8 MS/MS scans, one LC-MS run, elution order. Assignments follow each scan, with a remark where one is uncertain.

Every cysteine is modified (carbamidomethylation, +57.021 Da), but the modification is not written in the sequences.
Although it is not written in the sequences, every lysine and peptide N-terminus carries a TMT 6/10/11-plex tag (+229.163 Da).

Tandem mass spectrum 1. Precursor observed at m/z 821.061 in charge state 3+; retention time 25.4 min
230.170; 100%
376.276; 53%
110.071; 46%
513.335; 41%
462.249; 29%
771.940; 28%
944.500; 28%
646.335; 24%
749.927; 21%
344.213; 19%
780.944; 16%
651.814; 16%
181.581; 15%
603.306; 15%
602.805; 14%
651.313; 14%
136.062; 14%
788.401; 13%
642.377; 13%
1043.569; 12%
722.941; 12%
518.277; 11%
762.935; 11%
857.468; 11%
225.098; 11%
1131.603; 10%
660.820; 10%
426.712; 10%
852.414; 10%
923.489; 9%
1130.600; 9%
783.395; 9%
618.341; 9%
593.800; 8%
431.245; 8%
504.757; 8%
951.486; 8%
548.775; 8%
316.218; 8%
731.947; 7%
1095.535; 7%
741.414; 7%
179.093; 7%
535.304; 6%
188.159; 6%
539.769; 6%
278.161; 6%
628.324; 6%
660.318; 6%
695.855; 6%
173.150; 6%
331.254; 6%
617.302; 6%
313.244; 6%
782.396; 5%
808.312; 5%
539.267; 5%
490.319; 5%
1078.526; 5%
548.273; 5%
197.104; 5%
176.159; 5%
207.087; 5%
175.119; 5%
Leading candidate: NSSQHS(ph)VGSHSVSSQEHK as its M+1 isotope (near certain, 99%)
Monoisotopic mass: 2459.1596 Da | Cleavages seen: 12 of 17 | Protein: Uncharacterized protein (PF3D7_0702500, Q8IC42)
Marked peaks: Imm-H = 110.071; int. SH-CO = 197.104; int. SH-H2O = 207.087; int. SH = 225.098; cleaved tag = 230.170; a1 = 316.218; b1 = 344.213; y1 = 376.276; b6-H3PO4 2+ = 426.712; b2 = 431.245; b8-H3PO4 2+ = 504.757; y2 = 513.335; b3 = 518.277; b9-H3PO4 2+ = 548.273; b9-H3PO4 2+ isotope = 548.775; a4 = 618.341; b4-H2O = 628.324; y3 = 642.377; b4 = 646.335; b11-H3PO4 2+ = 660.318; b11-H3PO4 2+ isotope = 660.820; b5 = 783.395; b6-H3PO4 = 852.414; y5 = 857.468; y6 = 944.500; b7-H3PO4 = 951.486; y7 = 1043.569; b9-H3PO4 = 1095.535; y8 = 1130.600; y8 isotope = 1131.603

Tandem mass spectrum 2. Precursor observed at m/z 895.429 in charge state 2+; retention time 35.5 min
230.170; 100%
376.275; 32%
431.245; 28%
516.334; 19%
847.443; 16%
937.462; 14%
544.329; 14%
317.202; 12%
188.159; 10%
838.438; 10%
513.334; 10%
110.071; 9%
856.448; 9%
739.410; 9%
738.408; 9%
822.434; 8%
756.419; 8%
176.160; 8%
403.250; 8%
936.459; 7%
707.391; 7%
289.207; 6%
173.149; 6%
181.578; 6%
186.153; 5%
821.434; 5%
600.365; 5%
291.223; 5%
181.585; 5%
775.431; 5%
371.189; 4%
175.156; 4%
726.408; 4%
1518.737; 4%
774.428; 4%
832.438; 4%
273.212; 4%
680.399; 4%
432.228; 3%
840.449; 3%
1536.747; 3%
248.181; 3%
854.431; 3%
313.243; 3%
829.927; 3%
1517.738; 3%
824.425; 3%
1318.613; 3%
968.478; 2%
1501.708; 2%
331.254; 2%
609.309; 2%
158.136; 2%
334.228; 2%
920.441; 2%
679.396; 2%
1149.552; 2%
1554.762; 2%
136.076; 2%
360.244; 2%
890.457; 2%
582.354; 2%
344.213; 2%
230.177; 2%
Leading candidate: SNIYNN(deam)S(ph)SSHK (very likely, 90%)
Monoisotopic mass: 1788.8449 Da | Cleavages seen: 9 of 10 | Protein: Uncharacterized protein (PF3D7_0822900, Q8IB63)
Marked peaks: Imm-H = 110.071; Imm-Y = 136.076; cleaved tag = 230.170; a1 = 289.207; b1 = 317.202; y1 = 376.275; a2 = 403.250; b2 = 431.245; y2 = 513.334; a3 = 516.334; b3 = 544.329; y3-H2O = 582.354; y3 = 600.365; a4 = 679.396; b4 = 707.391; y5-H3PO4 = 756.419; b5 = 821.434; b6 = 936.459

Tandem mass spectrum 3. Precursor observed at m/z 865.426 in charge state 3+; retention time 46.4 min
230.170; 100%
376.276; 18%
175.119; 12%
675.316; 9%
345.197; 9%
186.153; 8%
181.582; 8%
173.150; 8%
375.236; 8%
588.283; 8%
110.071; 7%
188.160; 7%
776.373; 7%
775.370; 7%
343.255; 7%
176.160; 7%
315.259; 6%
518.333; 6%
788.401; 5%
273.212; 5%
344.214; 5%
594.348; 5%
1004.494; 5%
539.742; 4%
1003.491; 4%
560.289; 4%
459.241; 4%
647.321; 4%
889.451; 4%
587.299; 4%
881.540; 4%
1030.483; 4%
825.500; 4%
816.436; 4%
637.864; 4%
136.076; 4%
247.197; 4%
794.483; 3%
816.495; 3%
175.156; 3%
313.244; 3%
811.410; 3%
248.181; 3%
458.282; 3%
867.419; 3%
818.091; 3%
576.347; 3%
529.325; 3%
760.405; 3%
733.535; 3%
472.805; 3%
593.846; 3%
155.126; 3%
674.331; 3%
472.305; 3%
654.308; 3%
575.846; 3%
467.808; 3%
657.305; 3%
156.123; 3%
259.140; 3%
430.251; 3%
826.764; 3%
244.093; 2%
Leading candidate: N(deam)NESLT(ph)NTSGDDTSNKK as its M+1 isotope (toss-up, 50%); else NN(deam)ESLT(ph)NTSGDDTSNKK as its M+1 isotope (long shot, 25%)
Marked peaks, taking the likeliest candidate: cleaved tag = 230.170; b1 = 345.197; y1 = 376.276; b2 = 459.241; y4 2+ = 467.808; y5 2+ = 518.333; a3 = 560.289; y6 2+ = 575.846; y6 2+ isotope = 576.347; b3 = 588.283; a4 = 647.321; b4-H2O = 657.305; b4 = 675.316; y2 = 733.535; a5 = 760.405; b5 = 788.401; y14 2+ = 1003.491

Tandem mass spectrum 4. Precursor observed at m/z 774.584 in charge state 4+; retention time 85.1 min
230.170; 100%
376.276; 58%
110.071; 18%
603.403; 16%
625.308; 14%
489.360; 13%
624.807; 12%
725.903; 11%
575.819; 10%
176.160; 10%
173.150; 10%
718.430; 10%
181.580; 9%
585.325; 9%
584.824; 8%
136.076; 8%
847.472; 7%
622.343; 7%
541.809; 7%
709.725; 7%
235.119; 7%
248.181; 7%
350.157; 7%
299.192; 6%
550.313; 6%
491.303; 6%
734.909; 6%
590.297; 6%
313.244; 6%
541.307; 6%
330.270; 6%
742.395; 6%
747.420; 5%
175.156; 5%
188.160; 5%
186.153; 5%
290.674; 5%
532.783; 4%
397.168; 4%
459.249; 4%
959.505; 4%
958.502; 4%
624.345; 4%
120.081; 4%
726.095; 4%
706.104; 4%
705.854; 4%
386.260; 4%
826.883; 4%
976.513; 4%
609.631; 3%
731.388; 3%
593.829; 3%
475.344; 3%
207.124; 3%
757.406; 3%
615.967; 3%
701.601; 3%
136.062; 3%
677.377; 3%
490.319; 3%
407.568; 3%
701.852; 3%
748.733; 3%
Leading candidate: S(ph)YKFDS(ph)PPHS(ph)CDEEDNIK (near certain, 98%)
Monoisotopic mass: 3094.3042 Da | Cleavages seen: 10 of 17 | Protein: RNA-binding protein, putative (PF3D7_0716000, Q8IBU0)
Marked peaks: Imm-H = 110.071; Imm-F = 120.081; Imm-Y = 136.076; cleaved tag = 230.170; y1 = 376.276; b1 = 397.168; b3 2+ = 459.249; y2 = 489.360; b4 2+ = 532.783; b5-H3PO4 2+ = 541.307; b5-H3PO4 2+ isotope = 541.809; b5 2+ = 590.297; y3 = 603.403; b6-H3PO4 2+ = 624.807; b6-H3PO4 2+ isotope = 625.308; y4 = 718.430; y5 = 847.472; y6-H2O = 958.502; y6-H2O isotope = 959.505; y6 = 976.513

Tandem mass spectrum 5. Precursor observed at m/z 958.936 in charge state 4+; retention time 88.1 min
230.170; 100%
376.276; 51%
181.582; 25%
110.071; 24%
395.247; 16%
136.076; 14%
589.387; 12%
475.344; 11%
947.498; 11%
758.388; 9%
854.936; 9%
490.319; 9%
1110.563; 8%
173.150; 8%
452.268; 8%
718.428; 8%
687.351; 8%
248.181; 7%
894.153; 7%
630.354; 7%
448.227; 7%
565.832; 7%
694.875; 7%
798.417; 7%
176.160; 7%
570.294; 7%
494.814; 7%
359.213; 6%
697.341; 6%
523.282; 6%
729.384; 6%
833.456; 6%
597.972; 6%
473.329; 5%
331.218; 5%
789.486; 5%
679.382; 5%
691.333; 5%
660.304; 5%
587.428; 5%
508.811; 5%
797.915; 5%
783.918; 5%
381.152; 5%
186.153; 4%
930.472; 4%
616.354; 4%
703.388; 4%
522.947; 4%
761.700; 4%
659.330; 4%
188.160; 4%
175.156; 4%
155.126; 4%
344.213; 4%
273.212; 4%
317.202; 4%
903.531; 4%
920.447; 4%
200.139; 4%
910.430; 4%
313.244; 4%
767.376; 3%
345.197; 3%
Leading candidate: KSDNINEES(ph)HNT(ph)S(ph)NNINIYNDENVK (very likely, 95%)
Monoisotopic mass: 3831.7000 Da | Cleavages seen: 14 of 24 | Protein: Trs120/TRAPPC9 first Ig-like domain-containing protein (PF3D7_0719900, Q8IBQ3)
Marked peaks: Imm-H = 110.071; Imm-Y = 136.076; cleaved tag = 230.170; y1 = 376.276; b3 2+ = 395.247; b4 2+ = 452.268; y2 = 475.344; b5 2+ = 508.811; b6 2+ = 565.832; b1 = 587.428; y3 = 589.387; b7 2+ = 630.354; b8 2+ = 694.875; y4 = 718.428; b9-H3PO4 2+ = 729.384; b3 = 789.486; b10-H3PO4 2+ = 797.915; b10-H3PO4 2+ isotope = 798.417; y5 = 833.456; b11-H3PO4 2+ = 854.936; b4 = 903.531; y6-NH3 = 930.472; y6 = 947.498; y7 = 1110.563

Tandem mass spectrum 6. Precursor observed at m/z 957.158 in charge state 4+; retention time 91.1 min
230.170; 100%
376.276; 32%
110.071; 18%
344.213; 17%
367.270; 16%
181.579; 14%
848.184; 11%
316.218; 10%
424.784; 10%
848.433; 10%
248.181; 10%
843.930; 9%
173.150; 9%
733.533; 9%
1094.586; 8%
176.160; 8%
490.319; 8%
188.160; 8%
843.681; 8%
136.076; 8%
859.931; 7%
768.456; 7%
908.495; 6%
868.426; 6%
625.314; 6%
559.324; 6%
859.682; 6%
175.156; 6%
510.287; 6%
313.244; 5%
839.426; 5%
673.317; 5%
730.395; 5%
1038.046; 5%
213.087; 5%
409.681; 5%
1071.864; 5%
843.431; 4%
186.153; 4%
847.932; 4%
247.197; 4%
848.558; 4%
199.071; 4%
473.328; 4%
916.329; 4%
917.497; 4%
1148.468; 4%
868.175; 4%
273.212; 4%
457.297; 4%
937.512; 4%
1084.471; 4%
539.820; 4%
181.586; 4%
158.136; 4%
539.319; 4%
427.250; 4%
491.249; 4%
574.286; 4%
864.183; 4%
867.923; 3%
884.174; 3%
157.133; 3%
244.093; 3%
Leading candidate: NM(ox)T(ph)DEESNVIS(ph)MS(ph)EGKDS(ph)NDDKK (toss-up, 40%); else NM(ox)T(ph)DEES(ph)NVIS(ph)MSEGKDS(ph)NDDKK (long shot, 15%); else NM(ox)T(ph)DEES(ph)NVIS(ph)MS(ph)EGKDSNDDKK (long shot, 15%); else NM(ox)T(ph)DEES(ph)NVISMS(ph)EGKDS(ph)NDDKK (long shot, 15%)
Protein: Palmitoyltransferase (PF3D7_0528400, Q8I3I3)
Marked peaks, taking the likeliest candidate: cleaved tag = 230.170; a1 = 316.218; b1 = 344.213; y2 2+ = 367.270; y1 = 376.276; y3 2+ = 424.784; b2-CH4SO = 427.250; b2 = 491.249; y5 2+ = 539.319; y5 2+ isotope = 539.820; b3-H3PO4 = 574.286; y2 = 733.533; y3 = 848.558; b5 = 916.329; b8-H3PO4 = 1148.468

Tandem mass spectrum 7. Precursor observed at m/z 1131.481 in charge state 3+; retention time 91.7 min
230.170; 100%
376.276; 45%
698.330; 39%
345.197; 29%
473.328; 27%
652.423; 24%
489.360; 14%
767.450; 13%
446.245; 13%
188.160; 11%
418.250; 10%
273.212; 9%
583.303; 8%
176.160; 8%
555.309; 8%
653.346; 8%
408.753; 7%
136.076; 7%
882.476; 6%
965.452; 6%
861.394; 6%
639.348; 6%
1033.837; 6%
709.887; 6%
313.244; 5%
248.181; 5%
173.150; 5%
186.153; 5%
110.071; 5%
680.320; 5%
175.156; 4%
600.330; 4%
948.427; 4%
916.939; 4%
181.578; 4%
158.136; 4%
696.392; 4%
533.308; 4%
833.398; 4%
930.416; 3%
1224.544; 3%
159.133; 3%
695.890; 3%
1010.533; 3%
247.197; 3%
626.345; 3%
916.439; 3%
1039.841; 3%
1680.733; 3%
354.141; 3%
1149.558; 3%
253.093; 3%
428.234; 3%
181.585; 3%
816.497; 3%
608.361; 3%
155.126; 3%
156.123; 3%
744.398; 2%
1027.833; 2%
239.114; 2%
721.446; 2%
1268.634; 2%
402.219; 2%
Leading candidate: DTHDYSKLS(ph)SCDS(ph)S(ph)TQDDYLK (long shot, 25%); else DTHDYSKLS(ph)S(ph)CDS(ph)STQDDYLK (long shot, 20%); else DTHDYSKLS(ph)S(ph)CDSS(ph)TQDDYLK (long shot, 15%); else DTHDYSKLS(ph)SCDS(ph)ST(ph)QDDYLK (long shot, 15%)
Marked peaks, taking the likeliest candidate: Imm-H = 110.071; Imm-Y = 136.076; cleaved tag = 230.170; int. TH = 239.114; int. HD = 253.093; b1 = 345.197; int. THD = 354.141; y1 = 376.276; a2 = 418.250; b2-H2O = 428.234; b2 = 446.245; y2 = 489.360; a3 = 555.309; b3 = 583.303; int. YSK = 608.361; y3 = 652.423; b7 2+ = 653.346; b4-H2O = 680.320; b4 = 698.330; b8 2+ = 709.887; int. YSKL = 721.446; b9-H3PO4 2+ = 744.398; y4 = 767.450; a5 = 833.398; b5 = 861.394; y5 = 882.476; b6-H2O = 930.416; b6 = 948.427; y6 = 1010.533

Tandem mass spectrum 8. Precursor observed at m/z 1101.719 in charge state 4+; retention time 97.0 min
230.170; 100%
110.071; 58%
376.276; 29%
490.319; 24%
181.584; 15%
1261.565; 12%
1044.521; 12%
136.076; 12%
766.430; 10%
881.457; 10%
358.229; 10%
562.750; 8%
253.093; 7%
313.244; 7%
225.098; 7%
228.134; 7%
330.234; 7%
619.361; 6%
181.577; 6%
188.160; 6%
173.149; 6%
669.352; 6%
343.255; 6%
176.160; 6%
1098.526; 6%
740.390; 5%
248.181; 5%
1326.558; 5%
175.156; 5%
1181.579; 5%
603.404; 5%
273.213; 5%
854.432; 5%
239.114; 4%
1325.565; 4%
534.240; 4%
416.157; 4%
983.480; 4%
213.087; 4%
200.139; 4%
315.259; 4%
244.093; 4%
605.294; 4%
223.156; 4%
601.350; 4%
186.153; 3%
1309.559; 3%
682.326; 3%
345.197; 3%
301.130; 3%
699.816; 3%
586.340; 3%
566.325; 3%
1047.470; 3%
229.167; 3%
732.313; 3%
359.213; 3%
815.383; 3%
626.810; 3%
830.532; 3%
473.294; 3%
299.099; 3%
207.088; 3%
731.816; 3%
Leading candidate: QM(ox)NNANEYDHININYDS(ph)NDECLETHYDFENK (toss-up, 50%); else QM(ox)NNANEYDHININYDSNDECLET(ph)HYDFENK (long shot, 20%); else QM(ox)NNANEYDHININY(ph)DSNDECLETHYDFENK (long shot, 20%)
Protein: SNARE associated Golgi protein, putative (PF3D7_1365700, Q8ID52)
Marked peaks, taking the likeliest candidate: Imm-H = 110.071; Imm-Y = 136.076; cleaved tag = 230.170; a1 = 330.234; b1 = 358.229; y1 = 376.276; int. YDH = 416.157; y2-NH3 = 473.294; y2 = 490.319; y3-H2O = 601.350; y3 = 619.361; b4-CH4SO = 669.352; b10 2+ = 731.816; b10 2+ isotope = 732.313; b5-CH4SO = 740.390; y4 = 766.430; b6-CH4SO = 854.432; y5 = 881.457; b7-CH4SO = 983.480; y6 = 1044.521; b7 = 1047.470; y7 = 1181.579; b9-CH4SO = 1261.565; b9 = 1325.565; b9 isotope = 1326.558

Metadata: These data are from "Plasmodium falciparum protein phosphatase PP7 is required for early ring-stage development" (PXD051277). The origin of the sample is Plasmodium falciparum 3D7. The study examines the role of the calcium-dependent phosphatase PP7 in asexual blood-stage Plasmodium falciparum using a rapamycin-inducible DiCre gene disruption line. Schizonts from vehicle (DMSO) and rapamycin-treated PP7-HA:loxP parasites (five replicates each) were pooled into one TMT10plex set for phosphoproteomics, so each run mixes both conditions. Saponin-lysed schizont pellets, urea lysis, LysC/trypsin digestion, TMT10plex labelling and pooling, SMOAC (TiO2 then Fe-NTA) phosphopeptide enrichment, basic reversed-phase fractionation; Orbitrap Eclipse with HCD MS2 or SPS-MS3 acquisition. Recorded for this sample: strain: 3D7 DiCre PP7-HA:loxP; material: schizonts (saponin-lysed parasite pellet); medium: RPMI 1640 with Albumax II in human erythrocytes; extract: SMOAC phosphopeptide enrichment, basic reversed-phase fractionation; tmt channels: vehicle (DMSO) vs rapamycin-induced PP7 disruption, 5 each; fraction: fraction 4. Peptides were produced with trypsin as the protease. Instrument and fragmentation method: Orbitrap Eclipse, HCD.